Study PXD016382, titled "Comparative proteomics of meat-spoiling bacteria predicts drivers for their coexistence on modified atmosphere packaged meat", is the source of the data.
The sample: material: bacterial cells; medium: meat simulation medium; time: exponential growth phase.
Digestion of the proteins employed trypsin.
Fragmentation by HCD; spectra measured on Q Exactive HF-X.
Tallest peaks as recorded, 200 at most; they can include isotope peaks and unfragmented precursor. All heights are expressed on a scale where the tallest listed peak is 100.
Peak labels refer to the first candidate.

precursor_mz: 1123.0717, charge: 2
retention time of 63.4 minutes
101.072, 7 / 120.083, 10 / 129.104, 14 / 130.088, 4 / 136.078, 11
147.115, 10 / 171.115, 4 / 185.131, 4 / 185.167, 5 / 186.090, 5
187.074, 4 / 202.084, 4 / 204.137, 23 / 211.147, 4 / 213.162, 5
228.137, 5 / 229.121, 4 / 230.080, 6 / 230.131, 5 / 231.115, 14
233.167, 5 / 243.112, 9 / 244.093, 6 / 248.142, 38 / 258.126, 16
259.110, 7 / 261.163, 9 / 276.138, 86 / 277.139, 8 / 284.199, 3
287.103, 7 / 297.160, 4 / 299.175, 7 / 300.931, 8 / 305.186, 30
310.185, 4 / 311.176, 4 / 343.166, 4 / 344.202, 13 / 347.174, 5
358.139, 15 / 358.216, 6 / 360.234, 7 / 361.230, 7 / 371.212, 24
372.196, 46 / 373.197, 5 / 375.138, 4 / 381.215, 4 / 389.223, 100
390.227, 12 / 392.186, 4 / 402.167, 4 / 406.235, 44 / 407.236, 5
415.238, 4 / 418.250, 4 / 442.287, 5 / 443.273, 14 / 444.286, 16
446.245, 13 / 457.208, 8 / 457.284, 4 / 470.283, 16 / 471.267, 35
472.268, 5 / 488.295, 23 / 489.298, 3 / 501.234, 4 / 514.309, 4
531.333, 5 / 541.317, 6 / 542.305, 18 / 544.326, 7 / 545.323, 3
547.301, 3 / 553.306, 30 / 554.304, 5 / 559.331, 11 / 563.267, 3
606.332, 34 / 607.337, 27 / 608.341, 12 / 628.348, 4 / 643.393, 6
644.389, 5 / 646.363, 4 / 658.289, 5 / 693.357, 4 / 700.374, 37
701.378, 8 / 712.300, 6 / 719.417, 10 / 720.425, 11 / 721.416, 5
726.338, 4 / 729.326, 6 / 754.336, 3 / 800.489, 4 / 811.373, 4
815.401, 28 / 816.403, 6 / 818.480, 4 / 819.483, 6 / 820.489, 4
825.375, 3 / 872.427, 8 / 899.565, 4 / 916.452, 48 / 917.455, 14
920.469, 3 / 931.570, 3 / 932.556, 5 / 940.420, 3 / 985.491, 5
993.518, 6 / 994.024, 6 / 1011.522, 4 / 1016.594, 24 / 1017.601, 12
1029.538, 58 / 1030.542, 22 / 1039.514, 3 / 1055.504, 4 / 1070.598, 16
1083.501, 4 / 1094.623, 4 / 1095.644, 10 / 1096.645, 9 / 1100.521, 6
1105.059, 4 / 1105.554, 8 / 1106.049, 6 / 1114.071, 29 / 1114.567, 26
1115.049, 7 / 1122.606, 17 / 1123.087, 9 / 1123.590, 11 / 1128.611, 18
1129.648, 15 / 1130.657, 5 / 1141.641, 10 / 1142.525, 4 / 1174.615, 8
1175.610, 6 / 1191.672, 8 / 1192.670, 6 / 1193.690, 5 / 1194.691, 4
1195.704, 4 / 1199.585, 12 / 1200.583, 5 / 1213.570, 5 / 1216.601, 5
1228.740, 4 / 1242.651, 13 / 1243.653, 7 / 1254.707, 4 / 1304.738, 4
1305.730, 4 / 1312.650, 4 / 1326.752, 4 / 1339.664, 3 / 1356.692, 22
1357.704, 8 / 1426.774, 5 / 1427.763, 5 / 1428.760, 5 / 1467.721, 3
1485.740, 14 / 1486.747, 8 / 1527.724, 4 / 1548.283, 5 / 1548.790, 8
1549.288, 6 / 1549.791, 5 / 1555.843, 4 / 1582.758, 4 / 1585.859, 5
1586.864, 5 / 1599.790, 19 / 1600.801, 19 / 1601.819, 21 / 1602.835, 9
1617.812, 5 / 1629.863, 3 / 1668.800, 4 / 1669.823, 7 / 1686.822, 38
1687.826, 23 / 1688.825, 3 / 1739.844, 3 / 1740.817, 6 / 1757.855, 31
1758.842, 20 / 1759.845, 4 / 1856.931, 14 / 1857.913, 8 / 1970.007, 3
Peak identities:
147.115	y1 +K
204.137	y2 +G
305.186	y3 +T
406.235	y4 +T
553.306	y5 +F
700.374	y6 +F
815.401	y7 +D
916.452	y8 +T
1029.538	y9 +L
1128.611	y10 +V
1242.651	y11 +N
1356.692	y12 +N
1485.740	y13 +E
1599.790	y14 +N
1686.822	y15 +S
1757.855	y16 +A
1856.931	y17 +V
1970.007	y18 +I
276.138	b2 +QF
389.223	b3 +I
488.295	b4 +V
559.331	b5 +A
646.363	b6 +S
1216.601	b11
129.104	y1-H2O
130.088	y1-NH3
1011.522	y9-H2O
1339.664	y12-NH3
1467.721	y13-H2O
1582.758	y14-NH3
1668.800	y15-H2O
1739.844	y16-H2O
1740.817	y16-NH3
258.126	b2-H2O
259.110	b2-NH3
371.212	b3-H2O
372.196	b3-NH3
470.283	b4-H2O
471.267	b4-NH3
541.317	b5-H2O
542.305	b5-NH3
628.348	b6-H2O
872.427	b8-NH3
1100.521	b10-NH3
1199.585	b11-NH3
101.072	a1
248.142	a2
361.230	a3
531.333	a5
1114.071	parent-H2O²⁺
171.115	internal VA
185.167	internal IV-CO
202.084	internal SN
213.162	internal IV
233.167	internal FI-CO
261.163	internal FI
284.199	internal IVA
358.139	internal NEN
360.234	internal FIV
402.167	internal ASNE
457.208	internal ENNV
120.083	immonium F
277.139	b2 M+1
373.197	b3-NH3 M+1
390.227	b3 M+1
407.236	y4 M+1
472.268	b4-NH3 M+1
489.298	b4 M+1
701.378	y6 M+1
816.403	y7 M+1
917.455	y8 M+1
1030.542	y9 M+1
1114.567	parent-H2O²⁺ M+1
1200.583	b11-NH3 M+1
1243.653	y11 M+1
1357.704	y12 M+1
1486.747	y13 M+1
1600.801	y14 M+1
1687.826	y15 M+1
1688.825	y15 M+2
Assignment: QFIVASNENNVLTDFFTTGK [confident]
Calculated monoisotopic mass: 2244.1063 Da
Precursor mass error: +10.1 ppm
Explained intensity: 61%
Precursor neutral mass: 2244.129 Da
Order taken from the database: Q1-F2